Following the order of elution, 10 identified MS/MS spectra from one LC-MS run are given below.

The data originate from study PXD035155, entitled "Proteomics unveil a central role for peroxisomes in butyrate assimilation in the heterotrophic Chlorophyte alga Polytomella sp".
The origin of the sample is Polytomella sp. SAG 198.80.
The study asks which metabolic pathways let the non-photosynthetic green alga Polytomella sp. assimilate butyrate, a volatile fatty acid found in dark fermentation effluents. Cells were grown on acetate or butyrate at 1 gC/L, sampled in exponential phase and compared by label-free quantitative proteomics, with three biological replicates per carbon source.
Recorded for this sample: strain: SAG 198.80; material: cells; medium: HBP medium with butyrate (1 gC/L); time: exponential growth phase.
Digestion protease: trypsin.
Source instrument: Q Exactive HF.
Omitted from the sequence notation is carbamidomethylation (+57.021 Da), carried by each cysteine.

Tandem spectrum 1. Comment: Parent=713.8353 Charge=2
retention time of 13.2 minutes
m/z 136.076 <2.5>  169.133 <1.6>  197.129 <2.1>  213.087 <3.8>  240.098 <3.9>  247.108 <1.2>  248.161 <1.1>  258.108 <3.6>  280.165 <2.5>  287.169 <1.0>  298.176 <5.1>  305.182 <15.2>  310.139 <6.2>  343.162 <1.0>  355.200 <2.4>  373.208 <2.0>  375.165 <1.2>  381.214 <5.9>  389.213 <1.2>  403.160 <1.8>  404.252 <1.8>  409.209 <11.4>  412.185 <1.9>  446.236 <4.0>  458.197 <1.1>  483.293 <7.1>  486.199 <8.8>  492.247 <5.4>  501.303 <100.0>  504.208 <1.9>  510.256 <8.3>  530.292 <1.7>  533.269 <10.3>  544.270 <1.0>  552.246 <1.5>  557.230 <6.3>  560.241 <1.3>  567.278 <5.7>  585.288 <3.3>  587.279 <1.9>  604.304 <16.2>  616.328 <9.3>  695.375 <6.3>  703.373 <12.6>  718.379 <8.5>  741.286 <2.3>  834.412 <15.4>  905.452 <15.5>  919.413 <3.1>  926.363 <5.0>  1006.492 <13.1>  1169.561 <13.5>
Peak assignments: 389.213 y3 +NQK | 446.236 y4 +G | 533.269 y5 +S | 604.304 y6 +A | 703.373 y7 +V | 834.412 y8 +M | 905.452 y9 +A | 1006.492 y10 +T | 1169.561 y11 +Y | 585.288 y11(2+) | 258.108 b2 +EQ | 587.279 y6-NH3 | 240.098 b2-H2O | 403.160 b3-H2O | 504.208 b4-H2O | 136.076 Imm-Y
Ranking:
1. EQYTAMVASGNQK | confident
Chemical formula: C59H95N17O22S; Precursor error: +0.2 ppm; Explained intensity: 33%; Backbone bonds with an ion: 9 of 12; Order taken from the database: E1-Q2, N11-K13

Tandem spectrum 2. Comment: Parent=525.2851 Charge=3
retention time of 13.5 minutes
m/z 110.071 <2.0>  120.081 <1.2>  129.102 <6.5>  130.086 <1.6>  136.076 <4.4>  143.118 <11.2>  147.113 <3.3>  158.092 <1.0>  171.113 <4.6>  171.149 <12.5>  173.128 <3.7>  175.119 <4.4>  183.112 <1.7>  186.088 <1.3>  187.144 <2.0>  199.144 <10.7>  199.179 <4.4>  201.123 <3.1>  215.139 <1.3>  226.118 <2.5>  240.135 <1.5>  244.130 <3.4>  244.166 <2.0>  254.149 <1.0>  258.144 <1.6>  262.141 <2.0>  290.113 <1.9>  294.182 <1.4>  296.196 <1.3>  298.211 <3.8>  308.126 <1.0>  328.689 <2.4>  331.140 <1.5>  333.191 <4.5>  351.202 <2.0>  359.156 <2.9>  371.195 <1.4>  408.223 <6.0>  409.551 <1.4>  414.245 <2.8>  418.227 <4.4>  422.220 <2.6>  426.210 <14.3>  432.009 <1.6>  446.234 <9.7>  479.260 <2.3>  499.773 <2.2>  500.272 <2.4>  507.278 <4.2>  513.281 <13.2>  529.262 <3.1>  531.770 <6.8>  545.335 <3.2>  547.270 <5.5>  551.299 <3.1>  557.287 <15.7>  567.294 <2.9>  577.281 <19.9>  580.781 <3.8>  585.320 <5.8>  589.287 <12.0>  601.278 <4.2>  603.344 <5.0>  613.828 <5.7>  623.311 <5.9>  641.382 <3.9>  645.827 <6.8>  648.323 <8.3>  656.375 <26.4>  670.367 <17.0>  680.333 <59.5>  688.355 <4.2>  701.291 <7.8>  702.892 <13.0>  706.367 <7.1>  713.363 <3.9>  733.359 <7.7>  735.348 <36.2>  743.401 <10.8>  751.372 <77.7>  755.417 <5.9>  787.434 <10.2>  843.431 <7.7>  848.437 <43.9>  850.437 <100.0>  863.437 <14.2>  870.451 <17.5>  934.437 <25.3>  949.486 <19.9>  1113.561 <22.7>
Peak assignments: 147.113 y1 +K | 333.191 y2 +W | 577.281 y4 +PM[Oxidation] | 934.437 y7 +DNK | 531.770 y8(2+) +K | 589.287 y9(2+) +D | 645.827 y10(2+) +I | 171.113 b2 +AV | 755.417 b7 | 129.102 y1-H2O | 130.086 y1-NH3 | 513.281 y4-CH4SO | 688.355 y5-NH3 | 499.773 y8-CH4SO(2+) | 1113.561 y9-CH4SO | 557.287 y9-CH4SO(2+) | 580.781 y9-NH3(2+) | 613.828 y10-CH4SO(2+) | 743.401 y12-NH3(2+) | 143.118 a2 | 500.272 y8-CH4SO(2+) 13C
Ranking:
1. AVLIDKDNKPM[Oxidation]WK | probable
Chemical formula: C71H116N18O20S; Precursor error: +0.0 ppm; Explained intensity: 22%; Backbone bonds with an ion: 9 of 12; Order taken from the database: A1-V2, N8-K9, P10-M11
Further peaks fit a co-eluting peptide: VVVAGGSAGGFK (2+, m/z 524.79): 199.144 b2 | 294.182 y2 | 298.211 b3 | 351.202 y3 | 408.223 y4 | 479.260 y5 | 623.311 y7 | 680.333 y8 | 751.372 y9 | 850.437 y10

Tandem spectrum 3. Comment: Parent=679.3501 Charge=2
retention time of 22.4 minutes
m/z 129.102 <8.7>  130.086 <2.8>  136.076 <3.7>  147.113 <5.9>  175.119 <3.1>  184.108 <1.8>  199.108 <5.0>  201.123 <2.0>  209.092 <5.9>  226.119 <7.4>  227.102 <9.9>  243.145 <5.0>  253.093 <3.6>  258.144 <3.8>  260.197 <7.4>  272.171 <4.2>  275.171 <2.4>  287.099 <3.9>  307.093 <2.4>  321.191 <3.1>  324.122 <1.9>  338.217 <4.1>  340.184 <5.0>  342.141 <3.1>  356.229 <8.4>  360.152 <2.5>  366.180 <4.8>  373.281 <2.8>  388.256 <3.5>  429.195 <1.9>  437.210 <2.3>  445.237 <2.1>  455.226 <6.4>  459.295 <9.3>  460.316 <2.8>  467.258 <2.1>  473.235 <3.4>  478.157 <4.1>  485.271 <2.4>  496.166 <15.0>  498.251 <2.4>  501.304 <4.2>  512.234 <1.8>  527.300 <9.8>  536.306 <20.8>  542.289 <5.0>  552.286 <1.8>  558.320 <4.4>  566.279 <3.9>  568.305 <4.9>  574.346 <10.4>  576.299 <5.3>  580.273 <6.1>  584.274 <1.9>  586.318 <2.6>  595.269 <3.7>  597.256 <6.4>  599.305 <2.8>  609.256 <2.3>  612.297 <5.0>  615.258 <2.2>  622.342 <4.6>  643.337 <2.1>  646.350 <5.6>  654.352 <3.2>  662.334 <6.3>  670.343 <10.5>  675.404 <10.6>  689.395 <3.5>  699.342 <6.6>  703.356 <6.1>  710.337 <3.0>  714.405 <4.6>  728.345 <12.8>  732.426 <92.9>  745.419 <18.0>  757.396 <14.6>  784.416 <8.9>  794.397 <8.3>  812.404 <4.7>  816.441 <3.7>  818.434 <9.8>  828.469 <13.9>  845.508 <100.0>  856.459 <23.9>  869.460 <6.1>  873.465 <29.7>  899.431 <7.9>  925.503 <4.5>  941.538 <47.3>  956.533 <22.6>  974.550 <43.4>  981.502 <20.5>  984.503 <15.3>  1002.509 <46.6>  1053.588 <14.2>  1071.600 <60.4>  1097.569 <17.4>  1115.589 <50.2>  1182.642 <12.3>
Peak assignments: 147.113 y1 +K | 260.197 y2 +L | 373.281 y3 +I | 460.316 y4 +S | 675.404 y6 +TN | 732.426 y7 +G | 845.508 y8 +L | 974.550 y9 +E | 1071.600 y10 +P | 536.306 y10(2+) | 287.099 b3 +GDN | 129.102 y1-H2O | 130.086 y1-NH3 | 956.533 y9-H2O | 1053.588 y10-H2O | 527.300 y10-H2O(2+) | 496.166 b5-NH3 | 609.256 b6-NH3 | 670.343 prec-H2O(2+) | 199.108 int. PE-CO | 201.123 int. SI | 209.092 int. PE-H2O | 227.102 int. PE | 340.184 int. PEL | 360.152 int. GTNS | 612.297 int. PELGTN
Ranking:
1. GDNPELGTNSILK | confident
Chemical formula: C57H96N16O22; Precursor error: -2.1 ppm; Explained intensity: 44%; Backbone bonds with an ion: 9 of 12; Order taken from the database: G1-N3, T8-N9

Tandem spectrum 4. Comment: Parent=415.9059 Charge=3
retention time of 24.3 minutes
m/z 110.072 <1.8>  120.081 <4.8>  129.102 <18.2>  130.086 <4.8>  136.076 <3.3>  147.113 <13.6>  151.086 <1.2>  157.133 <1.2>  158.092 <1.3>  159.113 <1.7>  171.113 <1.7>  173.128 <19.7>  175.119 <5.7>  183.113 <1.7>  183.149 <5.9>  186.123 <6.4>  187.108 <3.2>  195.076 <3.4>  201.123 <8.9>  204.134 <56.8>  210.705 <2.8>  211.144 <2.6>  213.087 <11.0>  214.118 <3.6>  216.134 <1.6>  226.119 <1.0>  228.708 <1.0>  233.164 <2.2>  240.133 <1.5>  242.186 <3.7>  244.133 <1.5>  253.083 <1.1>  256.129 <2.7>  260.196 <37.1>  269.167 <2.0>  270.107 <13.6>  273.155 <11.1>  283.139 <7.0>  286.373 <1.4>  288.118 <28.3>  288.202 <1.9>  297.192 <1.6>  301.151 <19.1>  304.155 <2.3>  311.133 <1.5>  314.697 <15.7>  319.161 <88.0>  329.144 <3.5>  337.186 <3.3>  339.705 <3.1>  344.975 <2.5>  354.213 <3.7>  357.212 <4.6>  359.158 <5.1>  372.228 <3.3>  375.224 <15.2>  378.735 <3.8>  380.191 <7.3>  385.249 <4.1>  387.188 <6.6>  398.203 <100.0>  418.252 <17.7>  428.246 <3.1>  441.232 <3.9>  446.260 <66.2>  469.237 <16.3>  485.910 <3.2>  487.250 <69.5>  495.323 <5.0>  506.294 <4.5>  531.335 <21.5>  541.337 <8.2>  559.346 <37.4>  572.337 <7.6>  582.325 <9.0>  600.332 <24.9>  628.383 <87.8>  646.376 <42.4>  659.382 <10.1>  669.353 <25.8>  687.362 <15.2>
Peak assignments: 147.113 y1 +K | 260.196 y2 +L | 375.224 y3 +D | 446.260 y4 +A | 559.346 y5 +I | 646.376 y6 +S | 216.134 b2 +KS | 372.228 b4 +VG | 487.250 b5 +D | 600.332 b6 +L | 687.362 b7 +S | 129.102 y1-H2O | 130.086 y1-NH3 | 242.186 y2-H2O | 357.212 y3-H2O | 428.246 y4-H2O | 541.337 y5-H2O | 297.192 b3-H2O | 354.213 b4-H2O | 469.237 b5-H2O | 582.325 b6-H2O | 669.353 b7-H2O | 572.337 a6 | 359.158 int. SVGD | 387.188 int. SIAD
Ranking:
1. KSVGDLSIADLK | confident
Chemical formula: C54H96N14O19; Precursor error: -1.4 ppm; Explained intensity: 41%; Backbone bonds with an ion: 9 of 11; Order taken from the database: K1-S2, V3-G4

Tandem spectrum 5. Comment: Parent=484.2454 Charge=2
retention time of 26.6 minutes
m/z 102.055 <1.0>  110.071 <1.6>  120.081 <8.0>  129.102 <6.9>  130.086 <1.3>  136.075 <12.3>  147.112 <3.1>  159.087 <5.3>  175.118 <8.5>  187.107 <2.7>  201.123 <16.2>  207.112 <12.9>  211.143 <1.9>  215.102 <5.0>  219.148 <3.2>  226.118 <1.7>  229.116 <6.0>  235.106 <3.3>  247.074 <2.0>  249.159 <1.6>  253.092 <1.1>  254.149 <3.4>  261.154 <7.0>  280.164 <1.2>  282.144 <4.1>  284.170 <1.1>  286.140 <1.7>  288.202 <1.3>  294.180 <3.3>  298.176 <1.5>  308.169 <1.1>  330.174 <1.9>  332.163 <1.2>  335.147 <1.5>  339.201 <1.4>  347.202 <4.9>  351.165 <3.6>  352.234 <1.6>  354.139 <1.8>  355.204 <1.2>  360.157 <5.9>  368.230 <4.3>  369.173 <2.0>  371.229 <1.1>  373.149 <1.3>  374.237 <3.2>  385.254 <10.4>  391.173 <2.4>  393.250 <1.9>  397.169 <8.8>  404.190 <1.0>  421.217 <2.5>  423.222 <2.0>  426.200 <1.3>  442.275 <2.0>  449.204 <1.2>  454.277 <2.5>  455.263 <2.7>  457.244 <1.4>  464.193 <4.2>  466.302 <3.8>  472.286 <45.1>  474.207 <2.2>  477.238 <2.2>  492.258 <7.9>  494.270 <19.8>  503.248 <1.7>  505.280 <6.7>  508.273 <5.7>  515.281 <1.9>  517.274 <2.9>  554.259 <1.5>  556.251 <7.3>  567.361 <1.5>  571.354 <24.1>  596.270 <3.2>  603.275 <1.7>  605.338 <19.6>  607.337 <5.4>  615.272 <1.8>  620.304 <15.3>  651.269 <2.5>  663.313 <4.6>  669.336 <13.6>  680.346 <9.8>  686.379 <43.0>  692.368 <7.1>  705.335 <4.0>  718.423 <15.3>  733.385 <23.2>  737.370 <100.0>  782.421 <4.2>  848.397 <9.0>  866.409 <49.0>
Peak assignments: 147.112 y1 +K | 261.154 y2 +N | 374.237 y3 +L | 505.280 y4 +M | 620.304 y5 +D | 733.385 y6 +L | 235.106 b2 +AY | 129.102 y1-H2O | 130.086 y1-NH3 | 603.275 y5-NH3 | 207.112 a2 | 136.075 Imm-Y
Ranking:
1. AYLDMLNK | probable
Chemical formula: C43H70N10O13S; Precursor error: -8.5 ppm; Explained intensity: 14%; Backbone bonds with an ion: 6 of 7; Order taken from the database: A1-Y2

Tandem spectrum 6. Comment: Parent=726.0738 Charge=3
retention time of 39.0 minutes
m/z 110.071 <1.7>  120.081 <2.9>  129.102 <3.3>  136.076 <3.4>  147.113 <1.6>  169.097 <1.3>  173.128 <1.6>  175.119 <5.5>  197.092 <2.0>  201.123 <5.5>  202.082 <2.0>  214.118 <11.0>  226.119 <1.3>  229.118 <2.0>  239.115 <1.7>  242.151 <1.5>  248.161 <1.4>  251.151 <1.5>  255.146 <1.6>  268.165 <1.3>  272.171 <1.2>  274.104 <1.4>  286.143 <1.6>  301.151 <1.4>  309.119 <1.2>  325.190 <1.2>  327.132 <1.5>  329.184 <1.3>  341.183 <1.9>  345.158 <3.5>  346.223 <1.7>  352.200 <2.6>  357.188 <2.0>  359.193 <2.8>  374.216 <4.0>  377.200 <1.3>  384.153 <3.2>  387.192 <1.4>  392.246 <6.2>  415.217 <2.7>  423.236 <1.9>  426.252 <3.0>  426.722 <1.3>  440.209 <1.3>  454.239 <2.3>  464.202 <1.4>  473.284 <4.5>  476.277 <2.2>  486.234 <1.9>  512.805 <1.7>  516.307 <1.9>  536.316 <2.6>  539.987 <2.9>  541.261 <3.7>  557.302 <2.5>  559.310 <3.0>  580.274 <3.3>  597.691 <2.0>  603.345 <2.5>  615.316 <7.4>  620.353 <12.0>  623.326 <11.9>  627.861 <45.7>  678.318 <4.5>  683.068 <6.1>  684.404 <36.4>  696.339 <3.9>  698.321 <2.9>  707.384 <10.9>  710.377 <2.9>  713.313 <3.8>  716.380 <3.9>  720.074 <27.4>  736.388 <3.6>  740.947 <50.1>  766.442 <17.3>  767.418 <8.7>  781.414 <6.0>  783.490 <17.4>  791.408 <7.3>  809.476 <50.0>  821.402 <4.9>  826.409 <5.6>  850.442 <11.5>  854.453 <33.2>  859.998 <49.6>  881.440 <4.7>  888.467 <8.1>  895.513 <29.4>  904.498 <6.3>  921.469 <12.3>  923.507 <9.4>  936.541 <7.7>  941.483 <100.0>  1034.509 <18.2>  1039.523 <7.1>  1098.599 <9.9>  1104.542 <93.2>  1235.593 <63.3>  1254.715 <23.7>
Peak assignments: 175.119 y1 +R | 783.490 y6 | 392.246 y6(2+) | 1254.715 y11 | 627.861 y11(2+) | 684.404 y12(2+) +L | 740.947 y13(2+) +L | 809.476 y14(2+) +H | 859.998 y15(2+) +T | 895.513 y16(2+) +A | 274.104 b3 +ESG | 387.192 b4 +L | 696.339 b7 +ATH | 923.507 b18(2+) | 440.209 b5-H2O | 541.261 b6-H2O | 678.318 b7-H2O | 791.408 b8-H2O | 904.498 b9-H2O | 359.193 a4 | 720.074 prec-H2O(3+) | 173.128 int. SL-CO | 201.123 int. SL | 239.115 int. TH | 242.151 int. GLA | 251.151 int. HL | 329.184 int. SGLA | 352.200 int. THL | 423.236 int. LATH | 110.071 Imm-H
Ranking:
1. ESGLATHLLPSSSLPELIRR | confident
Chemical formula: C95H162N28O30; Precursor error: -0.7 ppm; Explained intensity: 41%; Backbone bonds with an ion: 10 of 19; Order taken from the database: E1-G3, P10-L14, P15-I18

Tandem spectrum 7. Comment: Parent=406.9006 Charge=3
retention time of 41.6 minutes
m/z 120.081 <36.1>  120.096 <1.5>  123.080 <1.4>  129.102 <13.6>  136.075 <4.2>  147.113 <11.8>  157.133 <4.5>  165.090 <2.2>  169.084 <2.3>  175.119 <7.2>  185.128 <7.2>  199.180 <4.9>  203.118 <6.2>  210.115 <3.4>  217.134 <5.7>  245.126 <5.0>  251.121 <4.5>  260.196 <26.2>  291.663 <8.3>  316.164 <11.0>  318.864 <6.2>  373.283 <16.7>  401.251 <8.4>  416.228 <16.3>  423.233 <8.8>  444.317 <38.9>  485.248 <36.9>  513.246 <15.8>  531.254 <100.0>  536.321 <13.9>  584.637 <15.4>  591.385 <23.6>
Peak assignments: 147.113 y1 +K | 260.196 y2 +I | 373.283 y3 +I | 444.317 y4 +A | 591.385 y5 +F | 416.228 b3 +KTW | 531.254 b4 +D | 129.102 y1-H2O | 513.246 b4-H2O | 157.133 int. AI-CO | 185.128 int. AI | 217.134 int. PF-CO | 245.126 int. PF | 316.164 int. PFA | 120.081 Imm-F
Ranking:
1. KTWDPFAIIK | confident
Chemical formula: C60H91N13O14; Precursor error: -0.7 ppm; Explained intensity: 71%; Backbone bonds with an ion: 7 of 9; Order taken from the database: K1-W3

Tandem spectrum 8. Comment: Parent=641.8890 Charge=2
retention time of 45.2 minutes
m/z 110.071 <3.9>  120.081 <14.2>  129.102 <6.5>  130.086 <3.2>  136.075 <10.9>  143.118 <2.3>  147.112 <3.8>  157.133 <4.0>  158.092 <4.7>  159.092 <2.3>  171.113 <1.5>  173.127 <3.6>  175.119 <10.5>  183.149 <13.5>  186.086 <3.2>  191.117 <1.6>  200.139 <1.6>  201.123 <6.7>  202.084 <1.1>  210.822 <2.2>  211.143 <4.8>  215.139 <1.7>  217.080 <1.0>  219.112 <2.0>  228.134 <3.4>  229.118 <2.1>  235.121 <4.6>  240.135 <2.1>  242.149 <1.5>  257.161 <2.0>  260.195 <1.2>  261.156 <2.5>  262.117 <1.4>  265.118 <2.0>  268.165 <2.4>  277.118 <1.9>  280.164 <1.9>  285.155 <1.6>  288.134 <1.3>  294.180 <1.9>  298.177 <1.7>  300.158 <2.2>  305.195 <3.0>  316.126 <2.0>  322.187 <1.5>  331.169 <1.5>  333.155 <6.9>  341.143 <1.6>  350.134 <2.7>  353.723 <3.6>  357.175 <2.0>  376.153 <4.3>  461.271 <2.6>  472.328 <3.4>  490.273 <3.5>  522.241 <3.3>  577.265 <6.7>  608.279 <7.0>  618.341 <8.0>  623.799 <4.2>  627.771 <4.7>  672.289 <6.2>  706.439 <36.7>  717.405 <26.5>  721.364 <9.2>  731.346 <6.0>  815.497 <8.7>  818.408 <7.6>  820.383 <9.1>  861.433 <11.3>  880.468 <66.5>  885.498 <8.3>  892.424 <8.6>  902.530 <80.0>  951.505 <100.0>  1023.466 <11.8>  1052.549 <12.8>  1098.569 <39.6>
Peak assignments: 147.112 y1 +K | 260.195 y2 +I | 461.271 y4 +NS | 815.497 y7 +LLQ | 902.530 y8 +S | 171.113 b2 +GL | 268.165 b3 +P | 129.102 y1-H2O | 130.086 y1-NH3 | 885.498 y8-NH3 | 143.118 a2
Ranking:
1. GLPISLLQNSIK | confident
Chemical formula: C58H103N15O17; Precursor error: -1.7 ppm; Explained intensity: 18%; Backbone bonds with an ion: 7 of 11; Order taken from the database: G1-L2, L6-Q8, N9-S10
Further peaks fit a co-eluting peptide: NAFAYVQMLAR (2+, m/z 642.33): 175.119 y1 | 186.086 b2 | 333.155 b3 | 618.341 y5 | 717.405 y6 | 880.468 y7 | 951.505 y8 | 1098.569 y9

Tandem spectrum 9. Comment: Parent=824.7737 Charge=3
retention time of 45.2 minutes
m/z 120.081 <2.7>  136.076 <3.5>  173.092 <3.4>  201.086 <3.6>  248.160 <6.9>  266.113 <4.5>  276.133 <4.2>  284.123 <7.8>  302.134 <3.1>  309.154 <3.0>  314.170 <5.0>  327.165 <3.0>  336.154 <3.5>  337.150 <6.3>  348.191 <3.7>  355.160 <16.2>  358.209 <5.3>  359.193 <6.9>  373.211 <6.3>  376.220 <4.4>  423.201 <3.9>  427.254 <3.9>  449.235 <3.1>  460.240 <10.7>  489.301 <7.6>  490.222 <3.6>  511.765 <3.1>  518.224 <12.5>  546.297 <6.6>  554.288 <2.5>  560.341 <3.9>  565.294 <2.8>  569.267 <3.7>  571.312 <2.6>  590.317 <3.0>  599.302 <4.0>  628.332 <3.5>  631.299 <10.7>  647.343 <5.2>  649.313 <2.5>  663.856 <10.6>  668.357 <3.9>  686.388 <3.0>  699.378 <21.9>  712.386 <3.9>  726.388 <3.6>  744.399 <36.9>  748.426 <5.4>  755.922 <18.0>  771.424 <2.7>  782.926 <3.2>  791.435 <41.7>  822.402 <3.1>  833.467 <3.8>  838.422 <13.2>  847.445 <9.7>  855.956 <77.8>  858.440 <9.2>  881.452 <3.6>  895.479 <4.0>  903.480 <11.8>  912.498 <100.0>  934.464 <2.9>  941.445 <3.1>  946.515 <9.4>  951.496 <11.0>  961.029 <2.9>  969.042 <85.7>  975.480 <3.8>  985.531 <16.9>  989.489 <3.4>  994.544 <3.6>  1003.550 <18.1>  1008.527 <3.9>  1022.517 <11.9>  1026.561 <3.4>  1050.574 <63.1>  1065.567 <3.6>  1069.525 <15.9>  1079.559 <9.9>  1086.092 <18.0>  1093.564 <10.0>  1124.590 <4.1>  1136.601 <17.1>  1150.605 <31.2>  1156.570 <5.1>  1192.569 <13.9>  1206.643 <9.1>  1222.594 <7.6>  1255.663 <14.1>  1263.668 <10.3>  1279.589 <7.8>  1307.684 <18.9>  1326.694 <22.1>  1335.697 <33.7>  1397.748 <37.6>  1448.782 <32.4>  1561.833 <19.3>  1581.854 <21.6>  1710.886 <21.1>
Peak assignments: 248.160 y2 +TK | 376.220 y3 +Q | 489.301 y4 +L | 560.341 y5 +A | 985.531 y9 | 571.312 y10(2+) +R | 1255.663 y11 +N | 628.332 y11(2+) | 1326.694 y12 +A | 663.856 y12(2+) | 1397.748 y13 +A | 699.378 y13(2+) | 755.922 y14(2+) +L | 1581.854 y15 +A | 791.435 y15(2+) | 1710.886 y16 +E | 855.956 y16(2+) | 912.498 y17(2+) +L | 969.042 y18(2+) +L | 1050.574 y19(2+) +Y | 1086.092 y20(2+) +A | 1136.601 y21(2+) +T | 201.086 b2 +EA | 302.134 b3 +T | 649.313 b6 +AYL | 744.399 b14(2+) | 358.209 y3-H2O | 359.193 y3-NH3 | 1124.590 y10-NH3 | 782.926 y15-NH3(2+) | 847.445 y16-NH3(2+) | 903.480 y17-H2O(2+) | 284.123 b3-H2O | 355.160 b4-H2O | 518.224 b5-H2O | 631.299 b6-H2O | 173.092 a2 | 314.170 int. LEA | 336.154 int. TAY | 348.191 int. AYL | 427.254 int. LLEA | 449.235 int. TAYL | 136.076 Imm-Y
Ranking:
1. EATAYLLEALAANRPEQAALQTK | confident
Chemical formula: C108H178N30O36; Precursor error: -1.1 ppm; Explained intensity: 64%; Backbone bonds with an ion: 17 of 22; Order taken from the database: E1-A2, P15-A18, T22-K23

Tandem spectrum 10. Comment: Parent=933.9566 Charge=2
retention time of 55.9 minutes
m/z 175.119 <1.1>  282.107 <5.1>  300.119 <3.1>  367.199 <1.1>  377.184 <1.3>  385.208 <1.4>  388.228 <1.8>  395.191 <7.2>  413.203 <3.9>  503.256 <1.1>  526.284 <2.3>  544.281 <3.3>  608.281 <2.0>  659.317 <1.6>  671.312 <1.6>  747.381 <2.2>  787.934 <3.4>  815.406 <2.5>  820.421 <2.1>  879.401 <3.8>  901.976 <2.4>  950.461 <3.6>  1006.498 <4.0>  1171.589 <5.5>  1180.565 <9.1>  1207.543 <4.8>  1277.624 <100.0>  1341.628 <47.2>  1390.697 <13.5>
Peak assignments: 175.119 y1 +R | 608.281 y5 | 879.401 y8 +GVD | 1341.628 y12 | 671.312 y12(2+) | 300.119 b3 +DPS | 413.203 b4 +L | 526.284 b5 +I | 544.281 y5-CH4SO | 1277.624 y12-CH4SO | 282.107 b3-H2O | 395.191 b4-H2O | 385.208 a4
Ranking:
1. DPSLIPFFAGVDM[Oxidation]ASQR | probable
Chemical formula: C83H127N21O26S; Precursor error: +0.2 ppm; Explained intensity: 75%; Backbone bonds with an ion: 6 of 16; Order taken from the database: D1-S3, P6-A9, G10-D12, M13-Q16